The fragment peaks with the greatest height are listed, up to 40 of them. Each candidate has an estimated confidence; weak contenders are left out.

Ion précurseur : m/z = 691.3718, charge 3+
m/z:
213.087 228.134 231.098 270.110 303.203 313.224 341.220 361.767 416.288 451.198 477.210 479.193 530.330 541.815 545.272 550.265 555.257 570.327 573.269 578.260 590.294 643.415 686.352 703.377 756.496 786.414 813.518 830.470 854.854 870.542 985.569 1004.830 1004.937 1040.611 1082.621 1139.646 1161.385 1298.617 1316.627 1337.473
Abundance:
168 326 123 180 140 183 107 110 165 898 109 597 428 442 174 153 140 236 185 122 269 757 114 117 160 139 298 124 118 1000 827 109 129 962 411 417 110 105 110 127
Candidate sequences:
#1 IGSFNALTEGPDGGLLNLGVK (0.99)
Molecular formula: C92H150N24O30; Error: -0.7 ppm; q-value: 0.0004; Source protein: DNA-directed RNA polymerase I subunit RPA135 (RPA135, P22138); Order not shown by the fragments: I1-A6, T8-E9, G19-K21
Fragment matches: 213.087: internal PD | 228.134: internal LN | 231.098: internal TE | 270.110: internal GPD | 303.203: y3 | 341.220: internal LLN | 416.288: y4 | 530.330: y5 | 541.815: y11^2 | 570.327: y12^2 | 573.269: b6-17 | 590.294: b6 | 643.415: y6 | 686.352: b7-17 | 703.377: b7 | 756.496: y7 | 786.414: b8-18 | 813.518: y8 | 870.542: y9 | 985.569: y10 | 1082.621: y11 | 1139.646: y12

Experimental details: The specimen is from Saccharomyces cerevisiae. Sample details: material: affinity pull-down eluate. The proteins were cleaved with trypsin. Mass spectrometer used: Orbitrap Fusion Lumos. Charge deconvolution was applied to those fragments whose charge was readable.